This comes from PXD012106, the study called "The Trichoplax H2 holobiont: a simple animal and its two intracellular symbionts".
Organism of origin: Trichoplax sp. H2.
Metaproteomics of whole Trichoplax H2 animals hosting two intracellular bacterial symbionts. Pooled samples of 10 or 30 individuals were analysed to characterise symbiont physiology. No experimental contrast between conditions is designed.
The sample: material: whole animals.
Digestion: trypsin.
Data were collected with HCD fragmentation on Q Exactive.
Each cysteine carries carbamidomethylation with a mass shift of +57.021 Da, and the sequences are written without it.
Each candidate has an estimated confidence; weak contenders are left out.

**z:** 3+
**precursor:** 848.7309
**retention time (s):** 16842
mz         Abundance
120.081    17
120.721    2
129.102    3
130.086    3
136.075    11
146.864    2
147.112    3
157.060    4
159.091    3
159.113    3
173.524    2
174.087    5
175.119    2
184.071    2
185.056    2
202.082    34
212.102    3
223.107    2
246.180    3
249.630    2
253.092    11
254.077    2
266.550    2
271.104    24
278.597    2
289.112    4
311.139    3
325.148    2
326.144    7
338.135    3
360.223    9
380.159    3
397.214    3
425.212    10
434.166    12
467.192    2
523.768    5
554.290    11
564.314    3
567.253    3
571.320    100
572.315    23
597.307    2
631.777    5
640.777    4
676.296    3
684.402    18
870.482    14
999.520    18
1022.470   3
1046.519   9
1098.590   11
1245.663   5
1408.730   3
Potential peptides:
1. SVEMHHESLTEAFPGDNVGFNVK - fairly high
Modified residues: none
Elemental formula: C111H166N30O37S
Calculated monoisotopic mass: 2543.1751 Da
Cleavages seen: 7 of 22
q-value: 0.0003
Neutral mass: 2543.171 Da
Residues the ladder does not order: S1-E11, P14-V18, G19-F20
Peak labels: 120.081 is imm F | 129.102 is y1-H2O | 130.086 is y1-NH3 | 147.112 is y1 | 159.113 is a2 | 246.180 is y2 | 360.223 is y3 | 523.768 is y10^2 | 564.314 is y5 | 567.253 is b10-H2O^2 | 597.307 is y11^2 | 631.777 is b11-H2O^2 | 640.777 is b11^2 | 676.296 is b12^2 | 1046.519 is y10
Looks chimeric with: NSSYFVEWIPNNVK, charge 2, m/z 848.92; its peaks: 202.082 is b2 | 289.112 is b3 | 571.320 is y5 | 684.402 is y6 | 870.482 is y7 | 999.520 is y8 | 1098.590 is y9 | 1245.663 is y10